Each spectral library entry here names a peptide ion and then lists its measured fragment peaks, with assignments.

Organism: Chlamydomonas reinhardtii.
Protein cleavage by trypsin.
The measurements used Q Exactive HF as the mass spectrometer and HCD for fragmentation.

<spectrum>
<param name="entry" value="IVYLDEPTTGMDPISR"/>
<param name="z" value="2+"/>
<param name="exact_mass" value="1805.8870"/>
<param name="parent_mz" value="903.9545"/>
<mz>129.102 130.086 136.076 147.113 158.092 159.091 171.113 175.119 183.112 183.149 185.165 199.108 201.123 211.144 213.159 219.113 229.118 232.140 235.143 243.134 245.077 245.125 249.159 262.151 263.138 272.171 277.154 282.145 296.151 298.176 324.145 331.201 358.162 364.164 376.223 392.181 427.246 454.277 455.251 457.225 459.259 469.200 472.287 487.208 521.219 570.281 603.246 613.323 641.318 775.375 804.383 876.423 885.455 886.445 977.467 1056.510 1057.508 1074.522 1185.554 1203.558 1318.578 1319.603 1431.671 1594.748</mz>
<i>4.7 2.7 57.8 1.8 4.7 1.9 1.9 17.0 3.1 8.7 34.2 2.8 3.3 4.6 40.5 2.2 4.5 4.3 6.8 1.9 8.0 5.3 17.3 4.2 5.5 4.2 6.4 2.4 2.2 3.3 4.6 5.5 6.5 2.0 8.8 14.9 3.7 3.8 9.1 1.8 3.0 2.9 100.0 2.0 3.3 1.9 5.0 4.4 6.8 7.4 6.9 5.8 2.3 4.5 4.9 1.9 2.5 29.0 3.8 7.5 8.8 4.6 3.7 3.4</i>
<annotation>"" "" "Imm-Y" "" "y1-NH3" "" "PT-CO internal" "y1" "IS-H2O internal" "PI-CO internal" "a2" "PT internal" "IS internal" "PI internal" "b2" "" "LD internal" "" "VY-CO internal" "" "DE internal" "y2-NH3" "YL-CO internal" "y2" "VY internal" "" "YL internal" "" "" "PIS internal" "" "" "LDE internal" "" "b3" "YLD internal" "" "y4-H2O" "" "" "" "" "y4" "" "" "" "PTTGMD internal" "" "" "y7" "" "y8" "" "" "y9" "y10-H2O" "" "y10" "y11-H2O" "y11" "" "" "y13" "y14"</annotation>
</spectrum>
Probability correct: 0.99

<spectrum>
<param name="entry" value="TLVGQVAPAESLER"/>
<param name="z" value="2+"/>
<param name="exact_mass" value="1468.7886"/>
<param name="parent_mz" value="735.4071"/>
<mz>110.072 115.086 119.096 120.082 127.087 129.102 136.077 141.104 149.024 157.097 167.082 169.098 171.114 174.124 175.119 186.088 187.144 215.140 285.156 296.194 341.182 391.279 504.273 668.742 691.371 717.361 747.834 801.407 872.446 971.515 1156.584 1350.655</mz>
<i>38.0 8.9 8.7 17.7 8.7 24.4 11.2 10.7 8.1 14.6 9.6 10.5 13.5 9.9 100.0 25.1 97.4 63.4 19.1 9.8 11.2 9.9 15.4 11.6 22.1 10.6 10.5 37.4 38.1 33.9 24.6 10.5</i>
<annotation>"" "" "" "" "" "VG-CO internal" "" "AP-CO internal" "" "VG internal" "" "AP internal" "VA internal" "" "y1" "GQ internal" "a2" "b2" "VGQ internal" "b3-H2O" "" "" "y4" "" "" "" "" "y7" "y8" "y9" "y11" ""</annotation>
</spectrum>
Probability correct: 0.99